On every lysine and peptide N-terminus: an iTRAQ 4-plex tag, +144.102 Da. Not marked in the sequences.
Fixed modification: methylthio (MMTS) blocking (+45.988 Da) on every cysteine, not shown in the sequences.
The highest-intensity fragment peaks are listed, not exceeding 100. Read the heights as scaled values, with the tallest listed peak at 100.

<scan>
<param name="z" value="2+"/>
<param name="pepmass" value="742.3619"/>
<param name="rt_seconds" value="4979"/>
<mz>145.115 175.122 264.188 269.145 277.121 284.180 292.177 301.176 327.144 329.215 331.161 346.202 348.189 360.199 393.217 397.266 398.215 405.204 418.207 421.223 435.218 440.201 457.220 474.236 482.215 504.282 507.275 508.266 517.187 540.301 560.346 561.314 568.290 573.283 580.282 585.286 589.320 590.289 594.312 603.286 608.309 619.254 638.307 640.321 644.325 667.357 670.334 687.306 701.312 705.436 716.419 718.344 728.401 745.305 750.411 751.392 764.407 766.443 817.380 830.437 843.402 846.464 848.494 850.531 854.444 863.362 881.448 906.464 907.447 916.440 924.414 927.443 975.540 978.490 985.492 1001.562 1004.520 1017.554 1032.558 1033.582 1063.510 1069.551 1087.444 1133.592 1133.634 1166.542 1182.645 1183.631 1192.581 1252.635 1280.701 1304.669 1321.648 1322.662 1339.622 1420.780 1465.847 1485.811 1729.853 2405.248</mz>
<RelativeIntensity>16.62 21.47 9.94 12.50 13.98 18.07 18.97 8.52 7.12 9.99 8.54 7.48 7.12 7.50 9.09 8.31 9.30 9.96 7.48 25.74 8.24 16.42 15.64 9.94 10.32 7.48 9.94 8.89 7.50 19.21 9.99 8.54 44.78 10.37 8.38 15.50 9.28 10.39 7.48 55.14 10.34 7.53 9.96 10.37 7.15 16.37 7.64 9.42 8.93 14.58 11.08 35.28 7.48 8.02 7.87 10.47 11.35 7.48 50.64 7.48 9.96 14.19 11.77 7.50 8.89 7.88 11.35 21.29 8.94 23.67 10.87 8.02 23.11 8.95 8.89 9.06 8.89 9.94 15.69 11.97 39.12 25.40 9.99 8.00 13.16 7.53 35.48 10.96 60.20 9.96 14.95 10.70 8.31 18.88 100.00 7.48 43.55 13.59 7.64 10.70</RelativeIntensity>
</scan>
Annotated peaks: y1 +R at 175.12 | y3 +GQ at 360.20 | y4 +N at 474.24 | y5 +E at 603.29 | y7 +VD at 817.38 | y8 +V at 916.44 | y9 +F at 1063.51 | y10 +E at 1192.58 | b1 +F at 292.18 | b2 +E at 421.22 | b3 +F at 568.29 | b4 +V at 667.36 | b6 +VD at 881.45 | y4-NH3 at 457.22 | a1 at 264.19 | a3 at 540.30
Peptide call: FEFVVDENGQR
Confidence: very strong
Chemical formula: C63[13C]3H98N17[15N]O21
Monoisotopic mass: 1482.7225 Da
Precursor error: -8.9 ppm
Bond coverage: 8 of 10
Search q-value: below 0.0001
Source protein: Uncharacterized protein (DN052_04440, A0A2W1KSI8)
Protein positions: 66-76
Residues the ladder does not order: V5-D6, G9-Q10

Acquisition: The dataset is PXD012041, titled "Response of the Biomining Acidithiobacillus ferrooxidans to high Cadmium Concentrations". The sample derives from Acidithiobacillus ferrooxidans ATCC 53993. Sample details: strain: ATCC 53993; material: cells; itraq mix: control (114), adapted to 100 mM CdSO4 (115), 60 min shock in 75 mM CdSO4 (116). Proteins were digested with trypsin. Spectra from TripleTOF 5600.